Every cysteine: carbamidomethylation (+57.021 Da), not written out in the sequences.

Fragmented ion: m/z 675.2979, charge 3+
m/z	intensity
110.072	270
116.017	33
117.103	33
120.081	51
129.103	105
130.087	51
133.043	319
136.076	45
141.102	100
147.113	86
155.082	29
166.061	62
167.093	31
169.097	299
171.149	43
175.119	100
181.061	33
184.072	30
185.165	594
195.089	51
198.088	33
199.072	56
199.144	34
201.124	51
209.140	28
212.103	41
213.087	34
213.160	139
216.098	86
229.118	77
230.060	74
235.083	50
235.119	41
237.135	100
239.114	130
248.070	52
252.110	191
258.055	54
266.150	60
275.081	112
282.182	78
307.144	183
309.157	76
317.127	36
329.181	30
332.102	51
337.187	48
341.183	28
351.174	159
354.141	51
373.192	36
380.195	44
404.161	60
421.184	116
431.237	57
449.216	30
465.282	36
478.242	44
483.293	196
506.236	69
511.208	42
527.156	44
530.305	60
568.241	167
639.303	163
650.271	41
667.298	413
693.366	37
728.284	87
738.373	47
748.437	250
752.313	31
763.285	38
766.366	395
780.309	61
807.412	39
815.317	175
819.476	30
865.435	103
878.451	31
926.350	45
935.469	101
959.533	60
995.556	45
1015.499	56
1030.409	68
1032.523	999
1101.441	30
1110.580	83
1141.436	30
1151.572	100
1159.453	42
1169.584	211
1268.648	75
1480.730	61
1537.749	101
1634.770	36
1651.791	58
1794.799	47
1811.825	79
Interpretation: NHVCGVVVESQSCFNCK - 0.99
Formula: C82H130N26O28S3 | Error: +0.4 ppm | Intensity explained: 34% | Cleavages seen: 12 of 16 | Observed mass: 2022.872 Da | Residues the ladder does not order: N1-H2, G5-V6, S10-Q11, C13-F14
Peaks accounted for: {"147.11": "y1+", "307.14": "y2+", "421.18": "y3+", "728.28": "y5+", "815.32": "y6+", "1030.41": "y8+", "1159.45": "y9+", "252.11": "b2+", "351.17": "b3+", "511.21": "b4+", "667.30": "b6+", "766.37": "b7+", "865.44": "b8+", "129.10": "y1-H2O+", "130.09": "y1-NH3+", "404.16": "y3-NH3+", "926.35": "y7-NH3+", "1141.44": "y9-H2O+", "235.08": "b2-NH3+", "650.27": "b6-NH3+", "639.30": "a6+", "738.37": "a7+", "317.13": "int(VCG)", "110.07": "imm. H", "120.08": "imm. F", "133.04": "imm. C(cam)"}

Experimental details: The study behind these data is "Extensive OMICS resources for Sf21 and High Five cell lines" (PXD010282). Organisms in this study: Spodoptera frugiperda and Trichoplusia ni. Sample details: strain: Sf21; material: cells; extract: tryptic peptides, high pH reversed-phase prefractionated; method: MaxQuant Andromeda peak list, HCD FTMS. Digestion was done with trypsin. Where isotope peaks gave a fragment's charge, it was converted to its singly charged m/z.